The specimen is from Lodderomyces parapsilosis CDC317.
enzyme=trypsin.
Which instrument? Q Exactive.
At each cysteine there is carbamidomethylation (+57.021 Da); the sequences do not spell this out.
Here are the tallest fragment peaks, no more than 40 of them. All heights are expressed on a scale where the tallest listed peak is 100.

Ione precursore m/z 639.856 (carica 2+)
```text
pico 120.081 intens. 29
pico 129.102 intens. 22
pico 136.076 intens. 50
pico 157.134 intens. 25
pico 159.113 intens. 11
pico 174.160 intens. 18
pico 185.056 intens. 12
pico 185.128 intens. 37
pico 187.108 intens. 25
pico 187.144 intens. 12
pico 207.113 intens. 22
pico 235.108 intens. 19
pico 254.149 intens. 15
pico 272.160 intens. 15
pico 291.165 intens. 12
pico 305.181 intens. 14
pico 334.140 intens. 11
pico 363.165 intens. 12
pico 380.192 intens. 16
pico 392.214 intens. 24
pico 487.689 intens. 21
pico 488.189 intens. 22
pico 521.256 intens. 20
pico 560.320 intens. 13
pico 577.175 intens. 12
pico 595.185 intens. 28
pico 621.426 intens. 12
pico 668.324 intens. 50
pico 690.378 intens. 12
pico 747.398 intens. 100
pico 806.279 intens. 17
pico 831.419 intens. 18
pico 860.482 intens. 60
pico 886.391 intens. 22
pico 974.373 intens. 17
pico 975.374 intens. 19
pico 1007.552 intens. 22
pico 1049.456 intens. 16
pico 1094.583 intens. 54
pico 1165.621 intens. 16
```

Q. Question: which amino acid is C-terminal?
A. Lysine, symbol K.

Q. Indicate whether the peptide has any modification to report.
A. Nope.

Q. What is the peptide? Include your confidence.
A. {"IASFLGNALTSGK": "very strong"}

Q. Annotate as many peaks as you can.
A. y3 (291.165) | y4 (392.214) | y7 (690.378) | y8 (747.398) | y9 (860.482) | y10 (1007.552) | y11 (1094.583) | y12 (1165.621) | b2 (185.128) | b3 (272.160) | y1-H2O (129.102) | y2-NH3 (187.108) | b3-H2O (254.149) | a2 (157.134) | SF-CO internal (207.113) | SF internal (235.108) | immonium F (120.081)

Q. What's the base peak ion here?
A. mz=747.398; ion=y8; description=the last 8 residues (GNALTSGK), charge 1+

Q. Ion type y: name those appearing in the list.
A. y3, y4, y7, y8, y9, y10, y11 and y12.

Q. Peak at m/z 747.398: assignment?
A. The ion observed at m/z 747.398 is y8. It represents the last 8 residues (GNALTSGK), charge 1+.